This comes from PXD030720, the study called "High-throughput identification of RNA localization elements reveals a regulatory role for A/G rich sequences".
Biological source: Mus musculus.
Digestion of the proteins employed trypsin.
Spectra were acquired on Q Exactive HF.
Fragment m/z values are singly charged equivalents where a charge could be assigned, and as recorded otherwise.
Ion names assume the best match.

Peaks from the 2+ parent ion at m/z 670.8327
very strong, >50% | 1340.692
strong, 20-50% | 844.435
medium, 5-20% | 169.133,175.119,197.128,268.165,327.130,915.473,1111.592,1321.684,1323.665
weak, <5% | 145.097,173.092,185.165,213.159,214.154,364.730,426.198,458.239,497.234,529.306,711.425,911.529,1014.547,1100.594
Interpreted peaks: 175.119 [y1 +R] | 844.435 [y7] | 915.473 [y8 +A] | 458.239 [y8²⁺] | 1014.547 [y9 +V] | 1111.592 [y10 +P] | 327.130 [b3 +NDP] | 426.198 [b4 +V] | 497.234 [b5 +A] | 268.165 [internal-PVA]
Peptide call: NDPVAPVMVQDR
Probability: 0.90
Not ruled out: none close
Modified residues: none | Formula: C56H93N17O19S | Error: -3.4 ppm | Matched intensity: 37% | Cleavages seen: 5 of 11 | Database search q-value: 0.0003 | Taxon: Mus musculus | Observed mass: 1339.651 Da